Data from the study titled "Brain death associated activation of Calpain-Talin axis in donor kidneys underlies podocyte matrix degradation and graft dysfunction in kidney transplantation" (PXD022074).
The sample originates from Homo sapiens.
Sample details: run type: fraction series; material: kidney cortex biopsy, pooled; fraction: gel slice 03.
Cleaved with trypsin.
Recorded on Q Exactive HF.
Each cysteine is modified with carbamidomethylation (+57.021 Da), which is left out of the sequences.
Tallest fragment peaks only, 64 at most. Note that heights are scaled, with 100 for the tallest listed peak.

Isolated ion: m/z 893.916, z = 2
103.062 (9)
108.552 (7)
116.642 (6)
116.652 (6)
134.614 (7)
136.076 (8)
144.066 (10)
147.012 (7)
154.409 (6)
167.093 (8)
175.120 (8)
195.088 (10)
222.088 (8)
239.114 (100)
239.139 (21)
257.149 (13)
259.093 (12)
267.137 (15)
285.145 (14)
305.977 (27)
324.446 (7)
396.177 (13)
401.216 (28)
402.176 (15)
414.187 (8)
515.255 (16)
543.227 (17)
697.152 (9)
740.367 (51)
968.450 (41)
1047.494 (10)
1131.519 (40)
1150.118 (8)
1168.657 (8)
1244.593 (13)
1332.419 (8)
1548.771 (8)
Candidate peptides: {"(ac)-EIEELYNNPQNPER": "moderate"}
Precursor neutral mass: 1785.817 Da
Explained peaks:
* 740.367 = y6
* 968.450 = y8
* 1131.519 = y9
* 401.216 = y3
* 543.227 = b4
* 515.255 = y4
* 267.137 = b2-H2O
* 285.145 = b2
* 1244.593 = y10
* 257.149 = a2
* 396.177 = b3-H2O
* 259.093 = internal-EE
* 144.066 = a1
* 414.187 = b3
* 175.120 = y1
* 136.076 = imm. Y